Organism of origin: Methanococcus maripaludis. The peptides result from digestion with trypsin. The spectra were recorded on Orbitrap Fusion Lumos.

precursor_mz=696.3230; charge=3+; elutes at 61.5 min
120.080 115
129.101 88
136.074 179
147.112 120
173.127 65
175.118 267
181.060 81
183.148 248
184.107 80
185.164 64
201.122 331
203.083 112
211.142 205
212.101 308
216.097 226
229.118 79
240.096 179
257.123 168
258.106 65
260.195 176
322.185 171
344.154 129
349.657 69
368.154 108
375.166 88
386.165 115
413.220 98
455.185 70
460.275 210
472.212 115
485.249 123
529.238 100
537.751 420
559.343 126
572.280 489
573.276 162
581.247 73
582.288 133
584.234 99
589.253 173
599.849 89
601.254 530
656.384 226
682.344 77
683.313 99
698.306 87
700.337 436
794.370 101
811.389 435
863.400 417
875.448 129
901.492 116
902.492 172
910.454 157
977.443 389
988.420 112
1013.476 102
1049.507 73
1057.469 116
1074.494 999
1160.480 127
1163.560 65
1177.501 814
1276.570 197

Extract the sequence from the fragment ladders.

A precursor at m/z 696.3230 with charge 3+ means a neutral mass of 2085.947 Da.

The y ladder begins at 19.018 (water plus a proton) and is read from the C-terminus:
y1 175.118: +156.100 = R
y2 322.185: +147.067 = F
y3 485.249: +163.064 = Y
y4 572.280: +87.031 = S
y5 700.337: +128.057 = Q
y6 863.400: +163.063 = Y
y7 977.443: +114.043 = N
y8 1074.494: +97.051 = P
y9 1177.501: +103.007 = C
y10 1276.570: +99.069 = V
What remains between the final y ion and the whole peptide (MH+)? 810.38 = an unread stretch

b series, reading in from the N-terminus, initial value a proton (1.007):
b2 216.097: +215.090 = a gap that may be N + T, or Q + S (this step gives no order)
b3 344.154: +128.057 = Q
b4 472.212: +128.058 = Q
b5 601.254: +129.042 = E
b6 698.306: +97.052 = P
b7 811.389: +113.083 = L/I
b8 910.454: +99.065 = V

These singly charged ions give only part of the sequence: <gap 215.090>QQEPLVCPNYQSYFR. Any L could be I.

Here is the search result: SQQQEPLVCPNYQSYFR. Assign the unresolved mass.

SQ accounts for the 215.090 gap (calc. 215.091).
Whole peptide: calculated 2085.958 Da, measured 2085.947.

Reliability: 99%
Labelled peaks:
120.08 immonium F
136.07 immonium Y
175.12 y1
183.15 internal PL-CO
184.11 internal PN-CO
203.08 internal VC
211.14 internal PL
212.10 internal PN
216.10 b2
240.10 internal QE-H2O
257.12 internal QQ
258.11 internal QE
322.19 y2
344.15 b3
368.15 internal QQE-H2O
375.17 internal PNY
386.17 internal QQE
413.22 internal PLVC
455.19 b4-NH3
472.21 b4
485.25 y3
529.24 y8-NH3 2+
537.75 y8 2+
572.28 y4
589.25 y9 2+
601.25 b5
683.31 y5-NH3
698.31 b6
700.34 y5
794.37 b7-NH3
811.39 b7
863.40 y6
910.45 b8
977.44 y7
1057.47 y8-NH3
1074.49 y8
1160.48 y9-NH3
1177.50 y9
1276.57 y10